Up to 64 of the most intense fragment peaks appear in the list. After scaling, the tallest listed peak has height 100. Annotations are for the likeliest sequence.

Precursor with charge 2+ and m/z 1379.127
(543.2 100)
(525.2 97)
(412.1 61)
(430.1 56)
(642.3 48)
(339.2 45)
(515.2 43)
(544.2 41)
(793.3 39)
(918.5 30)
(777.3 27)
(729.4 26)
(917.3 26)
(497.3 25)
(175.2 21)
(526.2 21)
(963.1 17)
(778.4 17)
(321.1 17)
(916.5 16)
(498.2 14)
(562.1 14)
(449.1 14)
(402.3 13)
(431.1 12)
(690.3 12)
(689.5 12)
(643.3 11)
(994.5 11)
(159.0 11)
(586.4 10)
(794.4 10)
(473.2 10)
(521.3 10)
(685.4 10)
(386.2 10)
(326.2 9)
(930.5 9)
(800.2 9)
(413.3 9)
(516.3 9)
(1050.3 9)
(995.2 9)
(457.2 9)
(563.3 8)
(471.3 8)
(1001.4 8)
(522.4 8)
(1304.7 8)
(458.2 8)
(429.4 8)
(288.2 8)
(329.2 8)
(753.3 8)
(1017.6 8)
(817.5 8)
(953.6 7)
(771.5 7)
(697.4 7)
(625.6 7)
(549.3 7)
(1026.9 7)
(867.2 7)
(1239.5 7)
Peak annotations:
175.2	y1 +R
288.2	y2 +L
549.3	y4 +TC[Carbamidomethyl]
793.3	y6 +PM[Oxidation]
930.5	y7 +H
1017.6	y8 +S
994.5	y18++
329.2	b3 +[Gln->pyro-Glu]-QGC[Carbamidomethyl]
430.1	b4 +T
543.2	b5 +I
642.3	b6 +V
412.1	b4-H2O
525.2	b5-H2O
753.3	b7-NH3
515.2	a5
413.3	b4-H2O isotope
431.1	b4 isotope
544.2	b5 isotope
643.3	b6 isotope
794.4	y6 isotope
Matches:
#1 [Gln->pyro-Glu]-QGC[Carbamidomethyl]TIVQPLDMEVGAGTSHPM[Oxidation]TC[Carbamidomethyl]LR (prob. 80%)
#2 [Gln->pyro-Glu]-QGC[Carbamidomethyl]TIVQPLDM[Oxidation]EVGAGTSHPMTC[Carbamidomethyl]LR (prob. 15%)
Observed mass: 2756.239 Da

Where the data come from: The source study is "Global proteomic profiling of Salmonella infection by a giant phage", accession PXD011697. The sample was taken from Salmonella phage SPN3US. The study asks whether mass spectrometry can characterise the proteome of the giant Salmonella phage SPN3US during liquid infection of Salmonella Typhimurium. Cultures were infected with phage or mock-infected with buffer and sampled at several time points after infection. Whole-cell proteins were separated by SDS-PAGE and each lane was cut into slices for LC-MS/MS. Experimental condition: material: cells; medium: M9CA medium with glucose. The proteins underwent trypsin digestion. The mass spectrometer used for acquisition was Orbitrap Fusion Lumos. Fragments were measured at unit resolution, so match them within 0.5 m/z.